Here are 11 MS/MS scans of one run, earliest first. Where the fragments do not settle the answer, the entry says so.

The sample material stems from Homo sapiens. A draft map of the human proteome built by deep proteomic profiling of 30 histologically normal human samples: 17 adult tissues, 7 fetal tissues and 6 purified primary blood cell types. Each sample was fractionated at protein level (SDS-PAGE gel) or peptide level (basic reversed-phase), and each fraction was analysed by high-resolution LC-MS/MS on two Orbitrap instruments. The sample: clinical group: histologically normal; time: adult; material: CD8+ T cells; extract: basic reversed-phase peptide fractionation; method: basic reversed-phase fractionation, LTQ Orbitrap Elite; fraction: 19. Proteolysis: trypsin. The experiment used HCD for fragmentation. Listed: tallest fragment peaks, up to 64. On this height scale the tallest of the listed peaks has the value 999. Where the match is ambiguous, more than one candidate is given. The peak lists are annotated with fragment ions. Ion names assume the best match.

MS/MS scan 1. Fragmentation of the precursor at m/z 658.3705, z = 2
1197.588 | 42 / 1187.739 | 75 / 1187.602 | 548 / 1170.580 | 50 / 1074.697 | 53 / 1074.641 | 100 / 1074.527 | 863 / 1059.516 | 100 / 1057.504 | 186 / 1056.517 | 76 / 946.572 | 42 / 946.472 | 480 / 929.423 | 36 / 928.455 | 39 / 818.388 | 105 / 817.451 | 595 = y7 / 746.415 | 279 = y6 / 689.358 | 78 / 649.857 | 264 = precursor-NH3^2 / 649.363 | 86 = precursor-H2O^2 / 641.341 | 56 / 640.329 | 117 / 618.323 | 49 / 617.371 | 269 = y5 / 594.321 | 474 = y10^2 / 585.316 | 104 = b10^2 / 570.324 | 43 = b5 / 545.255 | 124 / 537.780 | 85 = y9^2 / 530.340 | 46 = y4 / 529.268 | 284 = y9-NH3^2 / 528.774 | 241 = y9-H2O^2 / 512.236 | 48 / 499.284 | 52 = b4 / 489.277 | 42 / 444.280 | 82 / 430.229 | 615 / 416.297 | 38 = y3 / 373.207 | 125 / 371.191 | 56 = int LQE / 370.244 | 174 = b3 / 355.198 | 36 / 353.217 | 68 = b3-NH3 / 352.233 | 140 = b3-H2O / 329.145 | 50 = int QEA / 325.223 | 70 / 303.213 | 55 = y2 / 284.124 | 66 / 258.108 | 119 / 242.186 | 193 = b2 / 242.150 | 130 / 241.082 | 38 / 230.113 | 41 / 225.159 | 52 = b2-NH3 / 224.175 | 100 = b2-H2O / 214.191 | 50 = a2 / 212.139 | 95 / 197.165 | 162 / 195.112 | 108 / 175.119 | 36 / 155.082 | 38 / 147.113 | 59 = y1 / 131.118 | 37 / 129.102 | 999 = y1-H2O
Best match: KLQEAESNLRK (confidence 99%)
Modified residues: none | Error: +0.7 ppm | Cleavages seen: 10 of 10

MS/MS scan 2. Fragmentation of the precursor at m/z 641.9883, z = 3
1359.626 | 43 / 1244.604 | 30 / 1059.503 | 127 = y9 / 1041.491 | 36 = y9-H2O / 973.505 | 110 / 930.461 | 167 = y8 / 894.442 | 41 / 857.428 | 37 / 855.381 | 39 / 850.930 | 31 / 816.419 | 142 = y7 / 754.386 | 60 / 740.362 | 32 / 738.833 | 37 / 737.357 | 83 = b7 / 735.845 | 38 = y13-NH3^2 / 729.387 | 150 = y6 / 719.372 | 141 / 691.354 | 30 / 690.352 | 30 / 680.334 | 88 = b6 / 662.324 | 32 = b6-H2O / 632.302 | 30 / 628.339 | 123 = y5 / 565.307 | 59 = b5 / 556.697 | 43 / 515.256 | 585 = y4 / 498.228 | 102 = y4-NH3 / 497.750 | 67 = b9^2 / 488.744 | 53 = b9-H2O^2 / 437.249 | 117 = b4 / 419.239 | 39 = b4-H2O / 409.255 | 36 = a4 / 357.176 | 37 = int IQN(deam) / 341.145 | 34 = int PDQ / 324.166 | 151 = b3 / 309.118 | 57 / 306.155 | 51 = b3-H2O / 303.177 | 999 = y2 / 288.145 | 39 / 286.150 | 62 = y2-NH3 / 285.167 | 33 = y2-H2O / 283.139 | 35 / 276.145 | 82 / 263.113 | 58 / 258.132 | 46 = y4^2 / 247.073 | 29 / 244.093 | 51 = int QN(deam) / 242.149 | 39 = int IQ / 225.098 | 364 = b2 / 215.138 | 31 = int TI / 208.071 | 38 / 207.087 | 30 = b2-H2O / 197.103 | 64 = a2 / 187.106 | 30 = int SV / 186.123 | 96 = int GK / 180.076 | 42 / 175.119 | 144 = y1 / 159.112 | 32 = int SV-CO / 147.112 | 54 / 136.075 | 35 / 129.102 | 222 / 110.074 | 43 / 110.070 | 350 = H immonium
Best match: HSVIQN(deam)GKENSTIPDQR (confidence 99%)
Modified residues: deamidation on N6 | Error: -0.8 ppm | Cleavages seen: 14 of 16

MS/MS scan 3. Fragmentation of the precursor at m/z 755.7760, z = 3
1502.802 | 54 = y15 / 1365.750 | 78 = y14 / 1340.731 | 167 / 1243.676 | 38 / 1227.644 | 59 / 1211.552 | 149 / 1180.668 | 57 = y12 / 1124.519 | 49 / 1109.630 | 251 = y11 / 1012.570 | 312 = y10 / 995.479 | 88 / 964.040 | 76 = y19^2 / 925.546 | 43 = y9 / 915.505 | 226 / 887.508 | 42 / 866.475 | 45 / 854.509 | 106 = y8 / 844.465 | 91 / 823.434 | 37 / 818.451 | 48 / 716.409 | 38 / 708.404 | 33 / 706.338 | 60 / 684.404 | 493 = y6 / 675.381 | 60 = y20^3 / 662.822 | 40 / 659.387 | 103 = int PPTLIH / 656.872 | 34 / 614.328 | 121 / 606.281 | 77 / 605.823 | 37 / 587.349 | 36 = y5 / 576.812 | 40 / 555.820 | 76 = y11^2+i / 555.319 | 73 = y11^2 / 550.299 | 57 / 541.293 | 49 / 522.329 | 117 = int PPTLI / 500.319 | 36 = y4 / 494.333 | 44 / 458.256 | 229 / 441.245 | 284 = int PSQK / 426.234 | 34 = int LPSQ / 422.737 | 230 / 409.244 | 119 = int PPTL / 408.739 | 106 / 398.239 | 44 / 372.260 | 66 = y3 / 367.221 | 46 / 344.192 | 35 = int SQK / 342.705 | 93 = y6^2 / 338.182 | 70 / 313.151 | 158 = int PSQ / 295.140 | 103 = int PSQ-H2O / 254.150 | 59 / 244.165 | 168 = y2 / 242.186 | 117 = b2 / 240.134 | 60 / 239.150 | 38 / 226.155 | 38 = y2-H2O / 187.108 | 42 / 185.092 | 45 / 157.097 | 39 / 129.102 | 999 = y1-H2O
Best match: LKPPTLIHGQAPSAGLPSQKPK (confidence 99%)
Modified residues: none | Error: +2.5 ppm | Cleavages seen: 14 of 21

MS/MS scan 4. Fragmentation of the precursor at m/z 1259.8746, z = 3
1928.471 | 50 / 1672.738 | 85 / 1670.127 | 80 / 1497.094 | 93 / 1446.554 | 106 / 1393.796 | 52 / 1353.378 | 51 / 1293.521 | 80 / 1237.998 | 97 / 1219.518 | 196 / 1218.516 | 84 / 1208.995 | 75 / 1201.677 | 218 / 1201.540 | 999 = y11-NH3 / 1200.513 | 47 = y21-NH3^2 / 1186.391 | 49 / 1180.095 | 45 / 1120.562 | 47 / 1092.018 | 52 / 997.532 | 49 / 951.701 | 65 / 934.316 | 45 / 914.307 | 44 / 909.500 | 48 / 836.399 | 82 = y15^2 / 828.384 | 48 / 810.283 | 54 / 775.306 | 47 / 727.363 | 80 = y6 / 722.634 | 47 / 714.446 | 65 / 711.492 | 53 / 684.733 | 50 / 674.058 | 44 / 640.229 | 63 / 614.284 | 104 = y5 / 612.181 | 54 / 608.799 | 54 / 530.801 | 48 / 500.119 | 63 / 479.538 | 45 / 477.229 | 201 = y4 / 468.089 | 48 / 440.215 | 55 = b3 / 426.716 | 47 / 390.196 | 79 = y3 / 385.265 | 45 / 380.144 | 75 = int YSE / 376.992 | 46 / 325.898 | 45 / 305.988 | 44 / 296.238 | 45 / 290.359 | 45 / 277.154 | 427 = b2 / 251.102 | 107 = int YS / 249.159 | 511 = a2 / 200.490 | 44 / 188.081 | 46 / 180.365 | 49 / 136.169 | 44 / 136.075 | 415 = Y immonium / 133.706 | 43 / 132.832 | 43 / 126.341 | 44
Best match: IYYSEETSSDQGNEDEEEPKEVSSSTELHSNEK picked at isotope +1 (confidence 40%); alternatively IYYSEETSSDQGN(deam)EDEEEPKEVSSSTELHSNEK (confidence 15%); alternatively IYYSEETSSDQ(deam)GNEDEEEPKEVSSSTELHSNEK (confidence 5%); alternatively none of these (confidence 40%)

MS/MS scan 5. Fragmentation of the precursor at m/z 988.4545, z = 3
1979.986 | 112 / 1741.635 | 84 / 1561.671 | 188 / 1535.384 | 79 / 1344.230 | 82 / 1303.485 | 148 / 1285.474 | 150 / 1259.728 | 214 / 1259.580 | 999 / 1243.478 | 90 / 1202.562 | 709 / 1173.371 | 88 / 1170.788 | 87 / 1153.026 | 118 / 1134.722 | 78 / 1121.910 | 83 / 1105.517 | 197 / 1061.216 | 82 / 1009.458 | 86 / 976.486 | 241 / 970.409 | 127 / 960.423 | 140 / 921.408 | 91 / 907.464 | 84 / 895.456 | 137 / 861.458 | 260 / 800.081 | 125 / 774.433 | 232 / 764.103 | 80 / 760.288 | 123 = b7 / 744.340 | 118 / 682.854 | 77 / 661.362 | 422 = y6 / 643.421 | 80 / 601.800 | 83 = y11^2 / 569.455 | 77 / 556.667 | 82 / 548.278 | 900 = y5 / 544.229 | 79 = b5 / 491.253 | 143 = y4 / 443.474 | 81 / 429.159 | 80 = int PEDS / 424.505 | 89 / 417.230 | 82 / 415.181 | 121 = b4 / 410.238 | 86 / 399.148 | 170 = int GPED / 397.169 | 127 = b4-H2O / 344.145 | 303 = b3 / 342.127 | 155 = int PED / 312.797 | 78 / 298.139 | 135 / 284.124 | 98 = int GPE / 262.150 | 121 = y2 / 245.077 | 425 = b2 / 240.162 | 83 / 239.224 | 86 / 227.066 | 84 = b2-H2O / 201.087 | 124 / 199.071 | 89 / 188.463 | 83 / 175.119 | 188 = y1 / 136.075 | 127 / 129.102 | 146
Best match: EDVAEDTKDGGGEVSSQGPEDSLLGTQSR (confidence 90%)
Modified residues: none | Error: +4.8 ppm | Cleavages seen: 11 of 28

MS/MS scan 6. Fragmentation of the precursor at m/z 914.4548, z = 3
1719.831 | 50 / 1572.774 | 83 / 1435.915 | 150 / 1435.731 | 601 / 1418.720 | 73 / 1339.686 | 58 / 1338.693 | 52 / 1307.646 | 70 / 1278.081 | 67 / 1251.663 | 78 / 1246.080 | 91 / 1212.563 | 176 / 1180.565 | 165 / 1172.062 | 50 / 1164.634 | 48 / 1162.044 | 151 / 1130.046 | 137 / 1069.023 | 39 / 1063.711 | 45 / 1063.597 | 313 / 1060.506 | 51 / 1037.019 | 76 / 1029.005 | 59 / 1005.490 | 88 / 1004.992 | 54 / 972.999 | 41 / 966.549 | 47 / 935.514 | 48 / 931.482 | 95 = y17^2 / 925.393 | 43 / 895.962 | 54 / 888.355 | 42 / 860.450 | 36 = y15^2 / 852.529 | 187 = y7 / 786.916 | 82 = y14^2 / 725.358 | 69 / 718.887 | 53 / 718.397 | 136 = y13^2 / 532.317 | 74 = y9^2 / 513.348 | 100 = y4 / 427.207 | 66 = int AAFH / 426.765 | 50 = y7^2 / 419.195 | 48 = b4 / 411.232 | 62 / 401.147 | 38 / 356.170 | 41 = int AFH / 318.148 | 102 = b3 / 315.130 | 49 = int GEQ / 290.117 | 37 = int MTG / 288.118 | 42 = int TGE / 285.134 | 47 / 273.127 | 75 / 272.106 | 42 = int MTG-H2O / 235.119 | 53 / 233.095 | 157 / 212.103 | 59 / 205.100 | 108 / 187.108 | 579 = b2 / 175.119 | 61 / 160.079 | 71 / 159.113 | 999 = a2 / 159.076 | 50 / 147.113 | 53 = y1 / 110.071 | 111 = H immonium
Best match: SVMTGEQM(ox)AAFHPSSTPNPLERPIK (confidence 90%)
Modified residues: oxidation on M8 | Error: +4.1 ppm | Cleavages seen: 11 of 24

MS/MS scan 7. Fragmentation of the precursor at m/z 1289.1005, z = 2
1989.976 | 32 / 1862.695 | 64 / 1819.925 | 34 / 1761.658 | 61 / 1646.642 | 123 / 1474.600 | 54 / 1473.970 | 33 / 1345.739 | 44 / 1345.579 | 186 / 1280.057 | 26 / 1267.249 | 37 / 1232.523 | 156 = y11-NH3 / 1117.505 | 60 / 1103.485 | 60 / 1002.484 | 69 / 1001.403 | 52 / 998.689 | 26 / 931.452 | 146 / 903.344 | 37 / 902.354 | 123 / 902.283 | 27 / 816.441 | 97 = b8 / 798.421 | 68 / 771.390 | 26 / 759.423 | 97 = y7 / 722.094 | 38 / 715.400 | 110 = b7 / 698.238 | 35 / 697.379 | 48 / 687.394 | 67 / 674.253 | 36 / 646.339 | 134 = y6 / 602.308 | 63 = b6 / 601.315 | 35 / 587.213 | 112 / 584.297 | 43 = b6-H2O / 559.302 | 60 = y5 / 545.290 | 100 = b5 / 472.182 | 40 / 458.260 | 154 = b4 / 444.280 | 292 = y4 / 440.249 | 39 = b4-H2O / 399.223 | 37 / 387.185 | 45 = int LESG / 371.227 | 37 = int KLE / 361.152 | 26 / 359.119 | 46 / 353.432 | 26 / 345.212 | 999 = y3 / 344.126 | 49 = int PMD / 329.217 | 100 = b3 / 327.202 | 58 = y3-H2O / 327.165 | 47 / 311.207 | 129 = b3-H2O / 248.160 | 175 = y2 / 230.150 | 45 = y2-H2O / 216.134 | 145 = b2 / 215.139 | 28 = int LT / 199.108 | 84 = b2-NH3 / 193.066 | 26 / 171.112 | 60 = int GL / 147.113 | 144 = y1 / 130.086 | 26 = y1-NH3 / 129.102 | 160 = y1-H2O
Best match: SKLESGLTNGDEPMDQ(deam)DLSDVPTK (confidence 50%); alternatively SKLESGLTN(deam)GDEPMDQDLSDVPTK (confidence 45%)

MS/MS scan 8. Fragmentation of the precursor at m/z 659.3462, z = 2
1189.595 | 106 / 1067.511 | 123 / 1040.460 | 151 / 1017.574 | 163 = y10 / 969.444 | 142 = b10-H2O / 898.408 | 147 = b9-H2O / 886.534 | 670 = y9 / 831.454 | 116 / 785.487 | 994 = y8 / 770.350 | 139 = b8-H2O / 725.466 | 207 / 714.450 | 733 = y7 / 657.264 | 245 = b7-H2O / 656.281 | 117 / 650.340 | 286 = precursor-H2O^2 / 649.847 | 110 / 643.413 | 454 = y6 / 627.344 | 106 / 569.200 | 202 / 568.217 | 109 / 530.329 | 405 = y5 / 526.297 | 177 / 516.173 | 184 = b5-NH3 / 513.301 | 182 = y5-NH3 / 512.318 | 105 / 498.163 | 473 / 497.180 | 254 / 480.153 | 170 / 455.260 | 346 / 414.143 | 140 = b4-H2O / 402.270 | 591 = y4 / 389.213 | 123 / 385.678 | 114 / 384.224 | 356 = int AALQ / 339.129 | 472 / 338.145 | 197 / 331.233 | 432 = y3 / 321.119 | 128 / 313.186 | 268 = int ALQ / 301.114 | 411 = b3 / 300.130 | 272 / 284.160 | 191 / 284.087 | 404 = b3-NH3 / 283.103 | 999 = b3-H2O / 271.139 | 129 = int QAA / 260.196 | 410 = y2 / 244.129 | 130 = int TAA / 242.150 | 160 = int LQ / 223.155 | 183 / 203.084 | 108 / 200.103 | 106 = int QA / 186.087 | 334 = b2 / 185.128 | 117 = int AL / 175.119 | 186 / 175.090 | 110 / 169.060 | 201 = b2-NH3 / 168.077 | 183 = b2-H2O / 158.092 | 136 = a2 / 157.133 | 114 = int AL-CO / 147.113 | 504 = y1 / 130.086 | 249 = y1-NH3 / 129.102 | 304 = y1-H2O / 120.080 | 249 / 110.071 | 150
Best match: QGN(deam)MTAALQAALK (confidence 98%)
Modified residues: deamidation on N3 | Error: +1.5 ppm | Cleavages seen: 11 of 12

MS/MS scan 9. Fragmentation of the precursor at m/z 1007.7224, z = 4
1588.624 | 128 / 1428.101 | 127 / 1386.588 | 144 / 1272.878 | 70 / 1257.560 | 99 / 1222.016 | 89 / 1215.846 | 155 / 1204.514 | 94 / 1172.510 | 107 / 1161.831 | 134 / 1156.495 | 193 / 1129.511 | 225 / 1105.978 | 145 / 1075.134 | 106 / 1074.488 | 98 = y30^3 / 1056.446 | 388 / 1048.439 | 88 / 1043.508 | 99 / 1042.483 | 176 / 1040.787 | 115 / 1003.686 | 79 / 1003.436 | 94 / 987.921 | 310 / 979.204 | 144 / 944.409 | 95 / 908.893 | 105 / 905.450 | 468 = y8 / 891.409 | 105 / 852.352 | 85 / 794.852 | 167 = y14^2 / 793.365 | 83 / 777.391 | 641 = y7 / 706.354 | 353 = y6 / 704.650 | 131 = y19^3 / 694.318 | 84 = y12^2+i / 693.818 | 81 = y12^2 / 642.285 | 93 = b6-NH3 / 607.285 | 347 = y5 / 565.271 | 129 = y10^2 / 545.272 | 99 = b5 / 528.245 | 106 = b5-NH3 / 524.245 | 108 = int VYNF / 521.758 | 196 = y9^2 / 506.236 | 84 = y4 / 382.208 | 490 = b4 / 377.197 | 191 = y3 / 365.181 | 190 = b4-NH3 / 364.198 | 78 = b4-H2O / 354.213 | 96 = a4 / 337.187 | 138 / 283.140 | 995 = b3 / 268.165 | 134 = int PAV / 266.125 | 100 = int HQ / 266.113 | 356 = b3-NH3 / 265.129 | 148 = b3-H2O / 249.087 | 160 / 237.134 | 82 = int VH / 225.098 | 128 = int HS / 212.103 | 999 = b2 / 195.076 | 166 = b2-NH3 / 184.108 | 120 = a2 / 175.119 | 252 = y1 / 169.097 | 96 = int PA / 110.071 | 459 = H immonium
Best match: NPAVYNFTHQGAGLNMTVHSALDSDEQSHQAVTEAMR picked at isotope +1 (confidence 85%); alternatively none of these (confidence 15%)
Modified residues: none | Cleavages seen: 17 of 36

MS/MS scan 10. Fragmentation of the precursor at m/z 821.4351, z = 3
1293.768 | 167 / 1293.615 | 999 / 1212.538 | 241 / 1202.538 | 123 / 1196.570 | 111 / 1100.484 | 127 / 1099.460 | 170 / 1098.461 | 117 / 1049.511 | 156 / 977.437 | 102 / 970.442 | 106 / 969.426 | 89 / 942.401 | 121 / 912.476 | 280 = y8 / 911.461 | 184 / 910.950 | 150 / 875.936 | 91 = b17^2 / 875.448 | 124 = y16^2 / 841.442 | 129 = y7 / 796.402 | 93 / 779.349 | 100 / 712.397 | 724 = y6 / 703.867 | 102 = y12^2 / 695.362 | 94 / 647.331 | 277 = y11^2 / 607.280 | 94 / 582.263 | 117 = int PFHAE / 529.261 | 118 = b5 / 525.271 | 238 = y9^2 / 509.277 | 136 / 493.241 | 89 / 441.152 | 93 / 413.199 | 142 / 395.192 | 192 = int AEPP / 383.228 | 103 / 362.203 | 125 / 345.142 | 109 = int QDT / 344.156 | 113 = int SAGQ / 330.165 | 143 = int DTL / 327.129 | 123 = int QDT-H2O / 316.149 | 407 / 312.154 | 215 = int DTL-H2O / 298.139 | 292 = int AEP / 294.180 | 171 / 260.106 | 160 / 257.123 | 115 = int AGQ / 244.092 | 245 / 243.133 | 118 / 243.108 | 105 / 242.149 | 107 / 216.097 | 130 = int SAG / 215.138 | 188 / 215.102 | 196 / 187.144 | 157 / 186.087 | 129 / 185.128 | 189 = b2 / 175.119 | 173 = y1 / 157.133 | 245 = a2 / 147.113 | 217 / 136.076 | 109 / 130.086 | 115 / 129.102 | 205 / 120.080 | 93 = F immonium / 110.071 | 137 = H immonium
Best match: ALQDTLASAGQIPFHAEPPETIR (confidence 90%)
Modified residues: none | Error: +9.5 ppm | Cleavages seen: 10 of 22

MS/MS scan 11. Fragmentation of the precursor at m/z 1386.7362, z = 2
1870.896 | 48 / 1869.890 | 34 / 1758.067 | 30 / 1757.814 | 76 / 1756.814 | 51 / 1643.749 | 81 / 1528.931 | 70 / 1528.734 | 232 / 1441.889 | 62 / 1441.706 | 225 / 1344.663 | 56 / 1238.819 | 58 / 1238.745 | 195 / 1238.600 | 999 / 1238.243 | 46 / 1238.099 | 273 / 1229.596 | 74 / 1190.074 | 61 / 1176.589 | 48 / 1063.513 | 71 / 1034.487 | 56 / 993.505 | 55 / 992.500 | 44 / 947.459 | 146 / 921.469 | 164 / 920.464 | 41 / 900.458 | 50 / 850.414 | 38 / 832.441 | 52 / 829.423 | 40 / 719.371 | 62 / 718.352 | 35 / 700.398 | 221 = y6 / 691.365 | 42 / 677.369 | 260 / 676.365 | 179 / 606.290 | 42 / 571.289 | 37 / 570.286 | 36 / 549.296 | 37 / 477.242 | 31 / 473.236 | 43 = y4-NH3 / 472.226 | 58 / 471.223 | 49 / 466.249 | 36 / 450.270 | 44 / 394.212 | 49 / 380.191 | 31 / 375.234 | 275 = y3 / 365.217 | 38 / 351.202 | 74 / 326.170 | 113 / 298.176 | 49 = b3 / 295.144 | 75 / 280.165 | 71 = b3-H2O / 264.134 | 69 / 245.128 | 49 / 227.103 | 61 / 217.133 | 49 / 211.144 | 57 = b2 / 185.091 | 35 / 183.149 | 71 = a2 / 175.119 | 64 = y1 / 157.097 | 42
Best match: LPSPPGPQELLDSPPALYAEPLDSLR (confidence 60%); alternatively none of these (confidence 40%)